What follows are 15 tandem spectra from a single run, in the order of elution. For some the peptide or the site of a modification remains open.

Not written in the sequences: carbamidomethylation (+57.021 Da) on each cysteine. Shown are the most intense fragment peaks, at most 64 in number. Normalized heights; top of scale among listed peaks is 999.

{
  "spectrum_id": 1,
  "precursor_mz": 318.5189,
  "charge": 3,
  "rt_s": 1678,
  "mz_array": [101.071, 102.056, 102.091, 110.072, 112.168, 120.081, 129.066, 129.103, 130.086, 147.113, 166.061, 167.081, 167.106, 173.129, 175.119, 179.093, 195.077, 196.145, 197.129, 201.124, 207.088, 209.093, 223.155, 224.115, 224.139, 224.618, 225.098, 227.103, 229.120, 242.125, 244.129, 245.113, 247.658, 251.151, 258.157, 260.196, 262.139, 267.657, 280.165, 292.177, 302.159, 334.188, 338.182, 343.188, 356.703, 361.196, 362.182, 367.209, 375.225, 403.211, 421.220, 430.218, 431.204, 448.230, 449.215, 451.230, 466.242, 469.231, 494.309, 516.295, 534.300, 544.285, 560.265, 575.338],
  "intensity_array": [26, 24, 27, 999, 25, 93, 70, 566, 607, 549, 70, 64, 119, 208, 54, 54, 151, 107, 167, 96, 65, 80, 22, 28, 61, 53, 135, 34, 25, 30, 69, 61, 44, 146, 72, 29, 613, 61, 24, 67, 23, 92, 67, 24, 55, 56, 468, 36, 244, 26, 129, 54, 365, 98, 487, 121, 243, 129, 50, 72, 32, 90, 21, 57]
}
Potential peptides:
1. QIHSILDK: 99%
Bonds covered: 6 of 7 | Neutral mass: 952.535 Da | Order not shown by the fragments: Q1-I2
Matched peaks: 110.07 imm(H), 262.14 y2, 130.09 y1-NH3, 129.10 y1-H2O, 147.11 y1, 449.22 b4-NH3, 362.18 b3-NH3, 375.23 y3, 466.24 b4, 173.13 internal SI-CO, 251.15 internal IH, 225.10 internal HS, 448.23 b4-H2O, 201.12 internal SI, 244.13 y2-H2O, 338.18 internal IHS, 207.09 internal HS-H2O, 245.11 y2-NH3, 224.14 b2-H2O, 575.34 y5, 361.20 b3-H2O, 356.70 y6++, 224.62 b4-H2O++, 101.07 a1, 229.12 internal LD, 223.16 internal IH-CO

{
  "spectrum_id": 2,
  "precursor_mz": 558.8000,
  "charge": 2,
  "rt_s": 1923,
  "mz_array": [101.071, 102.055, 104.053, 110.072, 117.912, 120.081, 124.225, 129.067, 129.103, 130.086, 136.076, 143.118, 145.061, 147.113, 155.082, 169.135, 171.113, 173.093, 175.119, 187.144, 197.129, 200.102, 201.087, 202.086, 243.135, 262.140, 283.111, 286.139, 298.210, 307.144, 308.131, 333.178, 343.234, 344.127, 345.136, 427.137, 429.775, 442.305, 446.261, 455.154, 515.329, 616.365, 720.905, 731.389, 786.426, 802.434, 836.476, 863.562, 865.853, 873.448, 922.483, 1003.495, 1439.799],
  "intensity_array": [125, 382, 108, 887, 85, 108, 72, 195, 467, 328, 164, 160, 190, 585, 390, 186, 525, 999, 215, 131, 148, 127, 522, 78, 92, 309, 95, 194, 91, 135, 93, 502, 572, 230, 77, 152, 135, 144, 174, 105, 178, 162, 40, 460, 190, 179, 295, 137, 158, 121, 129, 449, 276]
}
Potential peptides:
1. IGSGADGIIADK: 99%
Bonds covered: 8 of 11 | Neutral mass: 1115.585 Da | Order not shown by the fragments: I1-G2, S3-G4, G7-I8
Matched peaks: 147.11 y1, 171.11 b2, 333.18 y3, 129.10 y1-H2O, 731.39 y7, 130.09 y1-NH3, 262.14 y2, 286.14 internal DGI, 802.43 y8, 446.26 y4, 616.37 y6, 143.12 a2, 298.21 internal IIA

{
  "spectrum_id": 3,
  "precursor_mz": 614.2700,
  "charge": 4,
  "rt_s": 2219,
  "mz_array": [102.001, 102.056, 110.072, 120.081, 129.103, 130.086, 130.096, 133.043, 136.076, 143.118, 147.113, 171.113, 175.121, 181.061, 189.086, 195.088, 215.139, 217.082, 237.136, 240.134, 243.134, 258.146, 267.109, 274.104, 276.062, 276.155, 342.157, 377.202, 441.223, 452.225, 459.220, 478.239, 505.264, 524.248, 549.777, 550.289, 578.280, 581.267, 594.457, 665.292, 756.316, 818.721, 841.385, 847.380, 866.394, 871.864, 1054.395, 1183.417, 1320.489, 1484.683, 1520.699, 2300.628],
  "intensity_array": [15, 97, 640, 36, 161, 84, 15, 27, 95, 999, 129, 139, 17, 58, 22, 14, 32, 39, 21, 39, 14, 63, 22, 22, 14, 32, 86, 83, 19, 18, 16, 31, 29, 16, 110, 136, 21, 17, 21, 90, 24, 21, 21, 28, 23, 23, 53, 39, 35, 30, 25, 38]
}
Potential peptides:
1. GLESGLHGFHVHENCDCGATEK: 90%
Bonds covered: 9 of 21 | Neutral mass: 2453.051 Da | Order not shown by the fragments: G1-L2, E3-V11, N14-D16, G18-A19
Matched peaks: 143.12 a2, 110.07 imm(H), 129.10 y1-H2O, 171.11 b2, 147.11 y1, 102.06 imm(E), 665.29 y6, 342.16 internal HGF, 130.09 y1-NH3, 377.20 y3, 258.15 y2-H2O, 1054.40 y9, 1183.42 y10, 217.08 internal ES, 120.08 imm(F), 1320.49 y11, 215.14 internal LE-CO, 276.16 y2, 505.26 y5, 133.04 imm(C(cam)), 871.86 y15-H2O++, 267.11 internal HE, 274.10 internal ESG, 189.09 internal ES-CO, 237.14 internal HV, 441.22 internal GFHV, 276.06 internal CD, 195.09 internal HG, 243.13 internal LE

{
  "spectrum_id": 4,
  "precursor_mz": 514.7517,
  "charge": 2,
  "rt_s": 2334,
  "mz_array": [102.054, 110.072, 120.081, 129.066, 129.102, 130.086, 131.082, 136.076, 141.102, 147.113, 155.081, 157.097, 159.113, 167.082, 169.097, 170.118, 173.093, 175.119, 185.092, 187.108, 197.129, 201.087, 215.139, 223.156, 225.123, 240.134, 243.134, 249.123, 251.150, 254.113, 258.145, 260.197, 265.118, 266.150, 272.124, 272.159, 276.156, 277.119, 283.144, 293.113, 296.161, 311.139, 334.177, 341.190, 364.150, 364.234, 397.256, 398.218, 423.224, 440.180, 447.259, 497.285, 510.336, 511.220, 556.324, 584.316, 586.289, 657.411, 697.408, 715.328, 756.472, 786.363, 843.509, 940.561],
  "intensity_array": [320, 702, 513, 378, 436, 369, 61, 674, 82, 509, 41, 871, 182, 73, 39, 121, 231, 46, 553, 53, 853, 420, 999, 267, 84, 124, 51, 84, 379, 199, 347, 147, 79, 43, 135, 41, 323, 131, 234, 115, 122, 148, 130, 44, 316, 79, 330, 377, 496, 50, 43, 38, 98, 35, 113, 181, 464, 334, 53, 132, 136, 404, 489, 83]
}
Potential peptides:
1. EIAEYFEK: 99%
Bonds covered: 6 of 7 | Neutral mass: 1027.489 Da | Order not shown by the fragments: E1-I2
Matched peaks: 215.14 a2, 136.08 imm(Y), 120.08 imm(F), 147.11 y1, 423.22 y3, 586.29 y4, 129.10 y1-H2O, 786.36 y6, 130.09 y1-NH3, 258.15 y2-H2O, 276.16 y2, 102.05 a1, 364.15 internal AEY, 715.33 y5, 296.16 b3-H2O, 225.12 b2-H2O, 243.13 b2, 440.18 internal EYF, 511.22 internal AEYF
Apparently also in the isolation window: SPSVFLHIK (2+), giving 185.09 b2, 260.20 y2, 272.12 b3, 397.26 y3, 657.41 y5, 756.47 y6, 843.51 y7, 940.56 y8

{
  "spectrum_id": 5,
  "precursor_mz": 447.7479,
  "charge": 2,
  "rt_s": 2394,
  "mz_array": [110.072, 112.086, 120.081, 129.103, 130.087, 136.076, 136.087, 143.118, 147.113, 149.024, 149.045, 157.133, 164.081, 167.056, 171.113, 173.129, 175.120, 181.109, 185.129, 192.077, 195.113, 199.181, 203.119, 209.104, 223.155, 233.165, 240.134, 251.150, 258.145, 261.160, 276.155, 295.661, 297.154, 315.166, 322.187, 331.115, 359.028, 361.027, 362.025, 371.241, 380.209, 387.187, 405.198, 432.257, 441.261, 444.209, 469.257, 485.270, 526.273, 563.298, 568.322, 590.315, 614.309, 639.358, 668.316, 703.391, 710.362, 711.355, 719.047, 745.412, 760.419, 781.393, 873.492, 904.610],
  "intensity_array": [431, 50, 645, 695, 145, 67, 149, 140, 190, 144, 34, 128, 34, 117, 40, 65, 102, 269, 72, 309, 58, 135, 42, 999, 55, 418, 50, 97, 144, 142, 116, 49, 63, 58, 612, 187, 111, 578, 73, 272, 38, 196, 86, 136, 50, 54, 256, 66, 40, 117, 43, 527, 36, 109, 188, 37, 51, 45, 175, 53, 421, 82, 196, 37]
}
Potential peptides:
1. IAFMVASR: 90%
Bonds covered: 4 of 7 | Neutral mass: 893.481 Da | Order not shown by the fragments: I1-A2, V5-S7
Matched peaks: 120.08 imm(F), 432.26 y4, 157.13 a2, 563.30 y5, 175.12 y1, 185.13 b2, 710.36 y6, 112.09 imm(R-NH3)
Apparently also in the isolation window: AHLFIGLGKEEK (3+), giving 147.11 y1, 209.10 b2, 276.16 y2, 322.19 b3, 405.20 y3, 469.26 b4, 590.32 y5, 639.36 b6, 760.42 y7

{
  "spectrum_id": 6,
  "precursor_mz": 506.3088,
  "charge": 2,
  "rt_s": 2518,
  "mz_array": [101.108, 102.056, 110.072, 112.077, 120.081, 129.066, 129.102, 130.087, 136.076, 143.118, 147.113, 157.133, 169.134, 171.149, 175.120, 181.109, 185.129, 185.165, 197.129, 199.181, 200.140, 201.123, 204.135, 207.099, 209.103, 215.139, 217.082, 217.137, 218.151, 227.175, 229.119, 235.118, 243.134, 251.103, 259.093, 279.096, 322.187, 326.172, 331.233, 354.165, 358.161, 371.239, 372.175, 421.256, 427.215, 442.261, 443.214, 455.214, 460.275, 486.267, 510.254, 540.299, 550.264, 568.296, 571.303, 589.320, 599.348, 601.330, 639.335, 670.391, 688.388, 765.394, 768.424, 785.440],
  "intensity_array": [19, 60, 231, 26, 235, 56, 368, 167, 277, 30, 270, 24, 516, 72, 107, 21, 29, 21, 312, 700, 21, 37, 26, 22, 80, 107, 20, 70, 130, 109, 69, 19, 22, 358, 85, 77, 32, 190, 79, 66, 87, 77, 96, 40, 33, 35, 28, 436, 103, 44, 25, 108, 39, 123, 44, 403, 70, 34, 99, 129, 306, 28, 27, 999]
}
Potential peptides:
1. IIPVEELAK: 99%
Bonds covered: 7 of 8 | Neutral mass: 1010.603 Da | Order not shown by the fragments: none
Matched peaks: 785.44 y7, 199.18 a2, 455.21 internal PVEE, 589.32 y5, 129.10 y1-H2O, 688.39 y6, 147.11 y1, 326.17 internal PVE, 130.09 y1-NH3, 218.15 y2, 568.30 internal PVEEL, 227.18 b2, 460.28 y4, 639.34 internal PVEELA, 372.18 internal EEL, 358.16 internal VEE, 331.23 y3, 354.17 internal EEL-H2O, 102.06 imm(E), 571.30 y5-H2O, 201.12 y2-NH3, 442.26 y4-H2O, 443.21 internal EELA, 200.14 y2-H2O, 101.11 imm(K)

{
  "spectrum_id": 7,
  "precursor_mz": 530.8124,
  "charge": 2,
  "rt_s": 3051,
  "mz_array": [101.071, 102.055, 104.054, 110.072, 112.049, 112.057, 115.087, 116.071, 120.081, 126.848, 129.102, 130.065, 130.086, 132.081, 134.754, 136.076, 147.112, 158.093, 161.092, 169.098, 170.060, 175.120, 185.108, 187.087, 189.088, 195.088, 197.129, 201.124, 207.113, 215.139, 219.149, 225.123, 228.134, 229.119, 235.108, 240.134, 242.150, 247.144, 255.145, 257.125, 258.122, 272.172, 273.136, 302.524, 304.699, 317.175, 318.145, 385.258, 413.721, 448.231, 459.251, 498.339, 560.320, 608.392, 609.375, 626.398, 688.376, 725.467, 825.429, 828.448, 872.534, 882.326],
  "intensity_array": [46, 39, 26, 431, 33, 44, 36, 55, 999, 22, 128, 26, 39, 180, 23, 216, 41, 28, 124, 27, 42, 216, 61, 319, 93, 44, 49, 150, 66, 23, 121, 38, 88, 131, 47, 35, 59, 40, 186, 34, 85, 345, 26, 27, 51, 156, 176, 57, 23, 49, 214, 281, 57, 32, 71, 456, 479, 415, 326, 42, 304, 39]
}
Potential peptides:
1. TSFVQLIPR: 99%
Bonds covered: 7 of 8 | Neutral mass: 1059.610 Da | Order not shown by the fragments: T1-S2
Matched peaks: 120.08 imm(F), 626.40 y5, 725.47 y6, 272.17 y2, 872.53 y7, 498.34 y4, 175.12 y1, 255.15 y2-NH3, 318.15 b3-H2O, 161.09 a2, 219.15 internal FV-CO, 189.09 b2, 228.13 internal VQ, 609.38 y5-NH3, 207.11 internal SF-CO, 242.15 internal QL, 385.26 y3, 235.11 internal SF, 101.07 imm(Q), 247.14 internal FV, 158.09 y1-NH3

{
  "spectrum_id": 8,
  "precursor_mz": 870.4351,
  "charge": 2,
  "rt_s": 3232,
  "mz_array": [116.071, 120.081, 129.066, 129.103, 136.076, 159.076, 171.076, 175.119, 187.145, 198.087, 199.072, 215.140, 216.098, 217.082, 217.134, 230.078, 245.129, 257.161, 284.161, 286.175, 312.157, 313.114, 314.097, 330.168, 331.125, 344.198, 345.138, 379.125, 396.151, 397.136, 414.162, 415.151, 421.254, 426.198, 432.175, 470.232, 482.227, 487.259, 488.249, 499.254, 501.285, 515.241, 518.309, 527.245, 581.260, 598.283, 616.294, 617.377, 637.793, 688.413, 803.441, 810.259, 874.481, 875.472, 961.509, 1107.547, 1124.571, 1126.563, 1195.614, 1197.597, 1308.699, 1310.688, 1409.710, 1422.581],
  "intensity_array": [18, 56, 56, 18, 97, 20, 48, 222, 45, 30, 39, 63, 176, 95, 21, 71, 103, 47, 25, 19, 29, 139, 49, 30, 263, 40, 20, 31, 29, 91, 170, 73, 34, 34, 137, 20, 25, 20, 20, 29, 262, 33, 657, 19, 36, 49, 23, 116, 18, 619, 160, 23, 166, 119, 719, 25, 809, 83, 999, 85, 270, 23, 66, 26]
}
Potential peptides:
1. TNDTLAYSADAVPFVR: 99%
Bonds covered: 13 of 15 | Neutral mass: 1738.856 Da | Order not shown by the fragments: T1-N2, F14-V15
Matched peaks: 1195.61 y11, 1124.57 y10, 961.51 y9, 518.31 y4, 688.41 y6, 1308.70 y12, 331.13 b3, 501.29 y4-NH3, 175.12 y1, 216.10 b2, 414.16 b4-H2O, 874.48 y8, 803.44 y7, 313.11 b3-H2O, 432.18 b4, 617.38 y5, 245.13 internal PF, 136.08 imm(Y), 217.08 internal DT, 415.15 b4-NH3, 230.08 internal ND, 215.14 internal TL, 120.08 imm(F), 314.10 b3-NH3, 598.28 b6-H2O, 257.16 y2-NH3, 187.15 internal TL-CO, 344.20 internal VPF, 199.07 b2-NH3, 421.25 y3, 330.17 internal DTL, 198.09 b2-H2O, 312.16 internal DTL-H2O, 1107.55 y10-NH3, 616.29 b6, 217.13 internal PF-CO, 345.14 internal SADA, 159.08 internal SA, 527.25 b5-H2O, 286.18 internal TLA

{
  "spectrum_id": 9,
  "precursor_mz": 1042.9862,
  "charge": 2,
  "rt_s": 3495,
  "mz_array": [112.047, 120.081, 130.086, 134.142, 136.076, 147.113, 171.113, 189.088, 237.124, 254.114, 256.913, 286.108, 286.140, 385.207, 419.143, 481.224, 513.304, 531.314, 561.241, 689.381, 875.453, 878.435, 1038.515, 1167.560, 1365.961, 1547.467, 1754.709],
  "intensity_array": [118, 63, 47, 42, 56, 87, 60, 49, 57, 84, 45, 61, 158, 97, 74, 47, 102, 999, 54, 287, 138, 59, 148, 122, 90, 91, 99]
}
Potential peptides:
1. LGDSTDDLTEYWGTPSSIK: 90%
Bonds covered: 8 of 18 | Neutral mass: 2083.958 Da | Order not shown by the fragments: L1-G2, S4-T9, G13-T14, P15-I18
Matched peaks: 531.31 y5, 689.38 y7, 286.14 b3, 1038.52 y9, 875.45 y8, 1167.56 y10, 513.30 y5-H2O, 385.21 internal PSSI, 147.11 y1, 419.14 internal DSTD, 171.11 b2, 136.08 imm(Y), 189.09 internal ST, 130.09 y1-NH3

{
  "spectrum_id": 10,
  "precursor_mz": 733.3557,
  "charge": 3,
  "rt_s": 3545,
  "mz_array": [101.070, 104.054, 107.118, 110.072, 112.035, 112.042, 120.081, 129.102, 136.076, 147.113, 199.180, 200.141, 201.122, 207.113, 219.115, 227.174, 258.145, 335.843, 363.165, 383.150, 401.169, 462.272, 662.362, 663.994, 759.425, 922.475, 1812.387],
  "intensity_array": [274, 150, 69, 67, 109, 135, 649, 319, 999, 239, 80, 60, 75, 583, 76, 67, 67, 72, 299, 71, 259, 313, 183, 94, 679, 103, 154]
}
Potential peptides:
1. SFQYVTFNTGMYPSSEIVK: 90%
Bonds covered: 5 of 18 | Neutral mass: 2197.045 Da | Order not shown by the fragments: S1-Q3, Y4-M11, S14-V18
Matched peaks: 136.08 imm(Y), 759.43 y7, 120.08 imm(F), 207.11 a2, 129.10 y1-H2O, 363.17 b3, 101.07 imm(Q), 401.17 internal PSSE, 147.11 y1, 662.36 y6, 104.05 imm(M), 922.48 y8, 201.12 internal VT

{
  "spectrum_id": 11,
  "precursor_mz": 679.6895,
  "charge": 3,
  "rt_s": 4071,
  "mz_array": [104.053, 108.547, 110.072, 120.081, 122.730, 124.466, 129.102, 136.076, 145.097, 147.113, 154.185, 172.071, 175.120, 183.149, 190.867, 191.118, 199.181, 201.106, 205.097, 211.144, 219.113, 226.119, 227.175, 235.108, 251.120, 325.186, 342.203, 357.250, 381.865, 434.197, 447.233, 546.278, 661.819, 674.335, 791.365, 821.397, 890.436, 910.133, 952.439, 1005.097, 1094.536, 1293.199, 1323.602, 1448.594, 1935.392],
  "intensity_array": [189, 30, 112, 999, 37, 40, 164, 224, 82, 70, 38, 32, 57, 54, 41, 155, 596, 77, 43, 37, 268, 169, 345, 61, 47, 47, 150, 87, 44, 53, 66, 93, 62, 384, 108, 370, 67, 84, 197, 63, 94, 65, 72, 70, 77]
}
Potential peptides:
1. IILLDFPMGFVSQEHYK: 90%
Bonds covered: 7 of 16 | Neutral mass: 2036.047 Da | Order not shown by the fragments: L3-F6, P7-M8, G9-F10, S12-E14, H15-Y16
Matched peaks: 120.08 imm(F), 199.18 a2, 227.18 b2, 136.08 imm(Y), 104.05 imm(M), 129.10 y1-H2O, 342.20 internal LLD, 110.07 imm(H), 791.37 y6, 1094.54 y9, 147.11 y1, 890.44 y7, 447.23 y3, 661.82 y11++, 205.10 internal GF

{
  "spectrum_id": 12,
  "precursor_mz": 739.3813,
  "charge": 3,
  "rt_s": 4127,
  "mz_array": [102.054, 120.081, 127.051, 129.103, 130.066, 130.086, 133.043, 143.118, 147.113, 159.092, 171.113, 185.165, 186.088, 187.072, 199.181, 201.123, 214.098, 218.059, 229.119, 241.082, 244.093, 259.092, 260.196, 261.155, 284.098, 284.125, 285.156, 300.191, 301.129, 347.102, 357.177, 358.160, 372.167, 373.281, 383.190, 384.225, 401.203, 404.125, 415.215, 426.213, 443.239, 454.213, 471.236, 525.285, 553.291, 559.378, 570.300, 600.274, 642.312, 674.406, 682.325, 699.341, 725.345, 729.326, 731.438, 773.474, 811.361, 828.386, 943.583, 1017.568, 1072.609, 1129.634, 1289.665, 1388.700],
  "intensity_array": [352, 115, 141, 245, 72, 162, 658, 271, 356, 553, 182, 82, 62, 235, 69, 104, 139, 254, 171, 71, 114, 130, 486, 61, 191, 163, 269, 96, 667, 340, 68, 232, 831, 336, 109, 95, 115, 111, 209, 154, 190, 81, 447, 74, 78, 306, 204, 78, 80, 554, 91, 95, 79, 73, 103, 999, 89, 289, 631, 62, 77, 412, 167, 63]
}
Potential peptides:
1. WNAVVEEVCGEGLVDSVILK: 99%
Bonds covered: 16 of 19 | Neutral mass: 2215.122 Da | Order not shown by the fragments: W1-N2, G12-L13, S16-V17
Matched peaks: 773.47 y7, 372.17 b3, 301.13 b2, 133.04 imm(C(cam)), 943.58 y9, 674.41 y6, 159.09 imm(W), 260.20 y2, 471.24 b4, 1129.63 y11, 147.11 y1, 102.05 imm(E), 347.10 internal CGE, 373.28 y3, 559.38 y5, 828.39 b7, 143.12 internal AV-CO, 285.16 internal NAV, 218.06 internal CG, 129.10 y1-H2O, 187.07 internal GE, 358.16 internal VEE, 415.22 internal LVDS, 570.30 b5, 284.10 b2-NH3, 443.24 a4, 171.11 internal AV, 229.12 internal VE, 1289.67 y12, 130.09 y1-NH3, 259.09 internal EE, 401.20 internal VDSV, 244.09 internal GEG, 404.13 internal CGEG, 201.12 internal VE-CO, 300.19 internal SVI, 384.23 internal NAVV, 699.34 b6, 682.33 b6-NH3, 811.36 b7-NH3, 454.21 b4-NH3, 1072.61 y10, 241.08 internal EE-H2O, 357.18 internal GEGL, 186.09 internal NA

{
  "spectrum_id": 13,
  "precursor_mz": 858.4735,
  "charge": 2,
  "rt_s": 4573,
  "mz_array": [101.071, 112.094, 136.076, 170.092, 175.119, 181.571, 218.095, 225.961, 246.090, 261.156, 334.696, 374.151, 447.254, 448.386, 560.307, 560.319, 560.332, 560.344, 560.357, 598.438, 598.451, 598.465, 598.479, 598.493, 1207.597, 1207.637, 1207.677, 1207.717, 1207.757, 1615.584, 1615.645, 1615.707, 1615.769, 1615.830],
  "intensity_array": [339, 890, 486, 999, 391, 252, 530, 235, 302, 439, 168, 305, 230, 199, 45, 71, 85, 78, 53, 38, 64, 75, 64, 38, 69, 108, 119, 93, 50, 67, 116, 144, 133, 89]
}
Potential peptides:
1. NMQNLLETIVLSVNK: 90%
Bonds covered: 5 of 14 | Neutral mass: 1714.932 Da | Order not shown by the fragments: N1-M2, N4-V10, S12-V13, N14-K15
Matched peaks: 218.10 a2, 261.16 y2, 101.07 imm(Q), 374.15 b3, 246.09 b2, 447.25 y4, 560.34 y5

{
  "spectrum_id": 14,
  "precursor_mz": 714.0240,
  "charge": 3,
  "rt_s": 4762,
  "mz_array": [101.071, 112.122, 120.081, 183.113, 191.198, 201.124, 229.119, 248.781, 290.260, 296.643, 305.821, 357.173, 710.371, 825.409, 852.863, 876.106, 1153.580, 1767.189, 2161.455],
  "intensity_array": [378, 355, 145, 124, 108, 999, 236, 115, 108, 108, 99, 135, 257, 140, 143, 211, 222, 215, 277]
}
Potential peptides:
1. DLQSAIDMLSEINPMLGHR: 60%
Neutral mass: 2139.050 Da
Matched peaks: 201.12 a2, 101.07 imm(Q), 710.37 y6, 229.12 b2, 1153.58 y10, 357.17 b3

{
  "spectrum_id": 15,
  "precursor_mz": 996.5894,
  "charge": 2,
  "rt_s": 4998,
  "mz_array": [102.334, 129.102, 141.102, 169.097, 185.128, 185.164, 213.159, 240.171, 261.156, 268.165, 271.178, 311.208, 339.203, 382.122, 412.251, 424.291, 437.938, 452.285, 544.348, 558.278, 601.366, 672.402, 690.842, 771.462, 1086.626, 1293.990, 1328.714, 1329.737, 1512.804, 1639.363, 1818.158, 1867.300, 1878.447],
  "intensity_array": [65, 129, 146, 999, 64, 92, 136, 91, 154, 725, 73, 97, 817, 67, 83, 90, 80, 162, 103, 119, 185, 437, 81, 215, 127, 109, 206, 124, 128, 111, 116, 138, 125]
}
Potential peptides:
1. LVPAVALGNAMAIVAGGLLNK: 90%
Bonds covered: 8 of 20 | Neutral mass: 1991.164 Da | Order not shown by the fragments: L1-V2, P3-L7, G8-A10, M11-I13, G17-L19, N20-K21
Matched peaks: 339.20 internal PAVA, 268.17 internal VPA, 672.40 y7, 771.46 y8, 1328.71 y14, 601.37 y6, 452.29 internal PAVAL, 261.16 y2, 213.16 b2, 129.10 y1-H2O, 1086.63 y11, 544.35 y5, 185.16 a2

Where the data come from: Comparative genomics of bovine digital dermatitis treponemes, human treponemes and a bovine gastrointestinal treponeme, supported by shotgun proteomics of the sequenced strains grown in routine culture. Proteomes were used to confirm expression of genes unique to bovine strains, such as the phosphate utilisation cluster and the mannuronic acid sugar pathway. The sample: organism: Treponema pedis; material: cell pellet. Digestion: trypsin. For these measurements the instrument was Q Exactive.